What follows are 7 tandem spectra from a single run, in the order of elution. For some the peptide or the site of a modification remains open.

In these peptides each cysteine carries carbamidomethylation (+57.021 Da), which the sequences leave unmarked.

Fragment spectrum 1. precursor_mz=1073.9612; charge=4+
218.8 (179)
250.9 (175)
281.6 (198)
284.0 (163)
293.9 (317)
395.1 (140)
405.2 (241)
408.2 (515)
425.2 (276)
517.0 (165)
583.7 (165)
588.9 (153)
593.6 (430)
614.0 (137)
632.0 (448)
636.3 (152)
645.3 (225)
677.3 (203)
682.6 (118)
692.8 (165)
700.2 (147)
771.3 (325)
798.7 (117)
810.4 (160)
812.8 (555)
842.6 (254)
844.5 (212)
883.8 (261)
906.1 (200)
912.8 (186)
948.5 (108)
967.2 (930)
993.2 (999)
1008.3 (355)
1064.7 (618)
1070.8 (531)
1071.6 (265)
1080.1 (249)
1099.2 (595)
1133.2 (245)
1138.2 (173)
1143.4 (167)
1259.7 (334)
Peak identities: -
Interpretation: unidentified
Precursor neutral mass: 4291.816 Da

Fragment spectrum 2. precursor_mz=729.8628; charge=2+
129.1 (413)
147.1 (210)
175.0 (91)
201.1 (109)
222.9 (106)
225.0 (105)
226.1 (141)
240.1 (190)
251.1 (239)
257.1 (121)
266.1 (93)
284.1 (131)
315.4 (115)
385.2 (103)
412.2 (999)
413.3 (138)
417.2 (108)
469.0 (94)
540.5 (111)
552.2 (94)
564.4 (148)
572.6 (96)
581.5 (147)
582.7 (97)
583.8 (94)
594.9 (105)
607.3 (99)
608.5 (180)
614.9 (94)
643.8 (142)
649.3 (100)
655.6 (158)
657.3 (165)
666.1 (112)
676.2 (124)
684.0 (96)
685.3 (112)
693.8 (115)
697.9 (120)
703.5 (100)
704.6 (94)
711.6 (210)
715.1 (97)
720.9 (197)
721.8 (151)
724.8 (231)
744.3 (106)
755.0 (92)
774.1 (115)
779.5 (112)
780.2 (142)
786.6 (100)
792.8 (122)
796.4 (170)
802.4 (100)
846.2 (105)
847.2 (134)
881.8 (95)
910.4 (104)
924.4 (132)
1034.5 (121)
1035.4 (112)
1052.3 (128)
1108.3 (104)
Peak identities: y1 +K 147.1, y4 +PPA 412.2, y7 +QQQ 796.4, y8 +Q 924.4, y9 +Q 1052.3, y1-H2O 129.1, y2-NH3 201.1, a2 251.1, parent-H2O 2+ 720.9, y4 M+1 413.3
Interpretation: MFQQQQQQPPAK
Assignment confidence: probable, 95%
Theoretical neutral mass: 1457.7085 Da; Precursor error: +1.7 ppm; Precursor neutral mass: 1457.711 Da; Order not shown by the fragments: M1-Q3, P9-A11

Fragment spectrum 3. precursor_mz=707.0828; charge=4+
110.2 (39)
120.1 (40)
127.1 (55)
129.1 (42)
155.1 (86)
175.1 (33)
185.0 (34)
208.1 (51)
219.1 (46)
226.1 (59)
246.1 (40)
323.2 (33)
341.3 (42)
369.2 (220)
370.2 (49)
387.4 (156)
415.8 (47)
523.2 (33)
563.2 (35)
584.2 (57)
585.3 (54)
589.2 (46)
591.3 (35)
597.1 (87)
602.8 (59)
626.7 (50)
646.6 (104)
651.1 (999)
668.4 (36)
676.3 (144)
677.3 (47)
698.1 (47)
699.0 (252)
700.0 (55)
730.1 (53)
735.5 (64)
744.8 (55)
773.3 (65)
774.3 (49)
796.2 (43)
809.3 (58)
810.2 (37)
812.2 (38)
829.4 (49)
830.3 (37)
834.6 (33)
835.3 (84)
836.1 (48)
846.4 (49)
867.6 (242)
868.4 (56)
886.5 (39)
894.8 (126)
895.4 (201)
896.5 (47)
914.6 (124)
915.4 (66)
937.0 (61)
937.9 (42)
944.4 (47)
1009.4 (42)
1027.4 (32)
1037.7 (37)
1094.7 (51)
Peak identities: -
Interpretation: no reliable match
Precursor neutral mass: 2824.302 Da

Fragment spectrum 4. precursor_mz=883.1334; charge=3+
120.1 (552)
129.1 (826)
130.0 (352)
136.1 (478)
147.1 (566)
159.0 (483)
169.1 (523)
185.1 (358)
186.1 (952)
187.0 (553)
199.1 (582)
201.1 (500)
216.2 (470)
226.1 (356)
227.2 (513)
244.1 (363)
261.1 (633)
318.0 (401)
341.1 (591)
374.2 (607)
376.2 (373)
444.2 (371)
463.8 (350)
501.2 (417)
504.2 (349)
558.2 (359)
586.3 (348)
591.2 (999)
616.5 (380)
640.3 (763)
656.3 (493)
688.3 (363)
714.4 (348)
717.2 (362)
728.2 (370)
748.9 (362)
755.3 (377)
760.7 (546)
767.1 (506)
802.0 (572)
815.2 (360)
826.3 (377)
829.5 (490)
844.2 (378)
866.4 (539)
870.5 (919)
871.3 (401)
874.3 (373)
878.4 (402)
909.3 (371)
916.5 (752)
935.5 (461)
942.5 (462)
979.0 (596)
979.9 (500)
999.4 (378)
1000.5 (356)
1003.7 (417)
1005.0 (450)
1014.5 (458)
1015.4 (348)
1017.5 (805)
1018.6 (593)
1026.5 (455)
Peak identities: y1 +K 147.1, y2 +N 261.1, y3 +I 374.2, y5 +IV 586.3, y8 +TND 916.5, y9 +T 1017.5, b2 +SK 216.2, b5 +FEV 591.2, b6 +P 688.3, b16 2+ 866.4, imm F 120.1, y9 M+1 1018.6
Interpretation: SKFEVPVSQEDVATLTTNDIVINK
Assignment confidence: secure, 99%
Theoretical neutral mass: 2646.3752 Da; Precursor error: +1.2 ppm; Precursor neutral mass: 2646.378 Da; Order not shown by the fragments: S1-K2, F3-V5, V7-L15, T17-D19, I20-V21

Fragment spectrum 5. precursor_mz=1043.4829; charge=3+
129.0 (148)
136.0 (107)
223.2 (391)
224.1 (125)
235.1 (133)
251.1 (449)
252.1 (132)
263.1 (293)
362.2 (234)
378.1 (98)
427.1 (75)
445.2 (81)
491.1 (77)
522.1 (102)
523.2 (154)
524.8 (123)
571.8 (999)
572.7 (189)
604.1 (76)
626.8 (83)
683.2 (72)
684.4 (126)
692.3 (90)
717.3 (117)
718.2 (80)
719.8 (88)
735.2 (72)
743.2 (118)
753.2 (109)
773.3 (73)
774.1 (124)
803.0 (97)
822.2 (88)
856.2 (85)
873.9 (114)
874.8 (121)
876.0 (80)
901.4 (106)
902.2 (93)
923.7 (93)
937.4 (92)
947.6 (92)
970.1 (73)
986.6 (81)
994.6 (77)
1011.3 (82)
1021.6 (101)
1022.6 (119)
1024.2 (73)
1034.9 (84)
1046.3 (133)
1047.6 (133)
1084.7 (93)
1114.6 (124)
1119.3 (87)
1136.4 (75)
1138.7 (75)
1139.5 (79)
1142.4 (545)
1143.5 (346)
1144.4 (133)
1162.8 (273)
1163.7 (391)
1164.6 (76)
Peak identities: y4 522.1, y6 +AV 692.3, y10 2+ 523.2, y11 +P 1142.4, y11 2+ 571.8, b2 +DF 263.1, b3 +V 362.2, b6 +YDL 753.2, y5-NH3 604.1, b6-H2O 735.2, a2 235.1, imm Y 136.0, y11 M+1 1143.5
Interpretation: DFVYDLVSFKPDGSCQQPPGAQAVESMR
Assignment confidence: probable, 85%
Runners-up: anything else, outside chance, 15%
Theoretical neutral mass: 3127.4379 Da; Precursor error: -3.5 ppm; Precursor neutral mass: 3127.427 Da; Order not shown by the fragments: D1-F2, Y4-L6, V7-Q17, P19-Q22, A23-V24, E25-R28

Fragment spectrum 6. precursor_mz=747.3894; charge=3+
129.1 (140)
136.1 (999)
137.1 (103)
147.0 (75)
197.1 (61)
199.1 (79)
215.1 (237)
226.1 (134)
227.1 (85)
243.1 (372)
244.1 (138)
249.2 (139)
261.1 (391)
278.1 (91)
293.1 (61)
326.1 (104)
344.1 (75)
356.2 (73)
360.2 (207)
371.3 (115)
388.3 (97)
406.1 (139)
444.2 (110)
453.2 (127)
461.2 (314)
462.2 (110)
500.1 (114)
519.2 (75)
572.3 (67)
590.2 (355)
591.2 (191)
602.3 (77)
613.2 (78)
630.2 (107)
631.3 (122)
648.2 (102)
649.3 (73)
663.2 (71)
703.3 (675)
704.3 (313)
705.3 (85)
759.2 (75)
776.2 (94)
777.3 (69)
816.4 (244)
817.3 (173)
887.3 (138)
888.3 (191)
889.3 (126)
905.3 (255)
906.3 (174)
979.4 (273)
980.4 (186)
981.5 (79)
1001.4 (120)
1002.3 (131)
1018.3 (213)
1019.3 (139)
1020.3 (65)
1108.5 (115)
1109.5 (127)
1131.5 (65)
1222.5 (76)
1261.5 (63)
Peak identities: -
Interpretation: unassigned
Precursor neutral mass: 2239.146 Da

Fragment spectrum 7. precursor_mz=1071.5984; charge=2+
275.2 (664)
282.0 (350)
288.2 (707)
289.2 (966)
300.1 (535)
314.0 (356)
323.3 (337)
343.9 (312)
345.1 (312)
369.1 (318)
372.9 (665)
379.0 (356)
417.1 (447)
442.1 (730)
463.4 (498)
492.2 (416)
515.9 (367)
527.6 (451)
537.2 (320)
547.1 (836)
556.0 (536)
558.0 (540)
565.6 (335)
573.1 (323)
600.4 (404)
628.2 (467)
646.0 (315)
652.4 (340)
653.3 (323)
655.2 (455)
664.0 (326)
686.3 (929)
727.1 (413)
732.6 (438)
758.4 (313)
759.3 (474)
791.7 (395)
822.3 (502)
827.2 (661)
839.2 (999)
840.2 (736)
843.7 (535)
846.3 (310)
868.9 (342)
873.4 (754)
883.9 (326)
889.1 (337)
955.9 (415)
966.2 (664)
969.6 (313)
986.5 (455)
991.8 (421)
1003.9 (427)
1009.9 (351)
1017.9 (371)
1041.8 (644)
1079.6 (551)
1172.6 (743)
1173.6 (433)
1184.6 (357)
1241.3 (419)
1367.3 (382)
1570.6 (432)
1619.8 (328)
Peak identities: y2 +LR 288.2, y4 +MQ 547.1, y6 +VL 759.3, y7 +N 873.4, y8 +I 986.5, y10 +SV 1172.6, b3 +ETL 343.9, b5 +QT 573.1, y10 M+1 1173.6
Interpretation: ETLQTGNLLSVINVLMQLR
Assignment confidence: favoured, 75%
Runners-up: anything else, outside chance, 25%
Precursor neutral mass: 2141.182 Da

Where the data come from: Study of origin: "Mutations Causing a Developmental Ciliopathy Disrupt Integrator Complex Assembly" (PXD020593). The study covers Drosophila melanogaster and Homo sapiens. The proteins underwent trypsin digestion. Tandem mass spectra were obtained on Orbitrap Fusion. Low-resolution MS/MS; allow 0.5 m/z on fragment masses.